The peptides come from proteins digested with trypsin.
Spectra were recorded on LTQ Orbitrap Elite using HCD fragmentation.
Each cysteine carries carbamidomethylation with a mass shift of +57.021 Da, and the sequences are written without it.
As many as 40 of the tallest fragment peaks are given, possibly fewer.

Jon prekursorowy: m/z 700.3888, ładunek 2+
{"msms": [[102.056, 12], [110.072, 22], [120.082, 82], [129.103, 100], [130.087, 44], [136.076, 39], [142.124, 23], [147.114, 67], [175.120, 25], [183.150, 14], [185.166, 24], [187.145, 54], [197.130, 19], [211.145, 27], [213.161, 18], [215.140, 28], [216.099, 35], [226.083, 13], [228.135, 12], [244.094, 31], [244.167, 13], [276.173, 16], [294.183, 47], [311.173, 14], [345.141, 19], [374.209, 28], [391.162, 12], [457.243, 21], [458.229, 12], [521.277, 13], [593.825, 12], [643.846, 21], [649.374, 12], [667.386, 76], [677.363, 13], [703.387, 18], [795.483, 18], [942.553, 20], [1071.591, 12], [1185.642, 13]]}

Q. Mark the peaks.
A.
m/z 147.11: y1
m/z 294.18: y2
m/z 457.24: y3
m/z 667.39: y5
m/z 795.48: y6
m/z 942.55: y7
m/z 1071.59: y8
m/z 1185.64: y9
m/z 643.85: y10 2+
m/z 215.14: b2
m/z 458.23: b4
m/z 129.10: y1-H2O
m/z 130.09: y1-NH3
m/z 276.17: y2-H2O
m/z 197.13: b2-H2O
m/z 311.17: b3-H2O
m/z 187.15: a2
m/z 183.15: internal PL-CO
m/z 211.15: internal PL
m/z 216.10: internal TN
m/z 226.08: internal NE-H2O
m/z 244.09: internal NE
m/z 345.14: internal TNE
m/z 374.21: internal PLY
m/z 391.16: internal NEF
m/z 521.28: internal PLYF
m/z 102.06: imm E
m/z 120.08: imm F
m/z 136.08: imm Y

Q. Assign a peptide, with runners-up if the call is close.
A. ITNEFKPLYFK (near certain)

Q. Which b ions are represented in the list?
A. b2 and b4.

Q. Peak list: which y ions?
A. y1, y2, y3, y5, y6, y7, y8, y9 and y10.

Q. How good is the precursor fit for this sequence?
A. Against the calculated m/z of 700.3846, the error is +5.9 ppm.

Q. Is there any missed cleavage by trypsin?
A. There are none.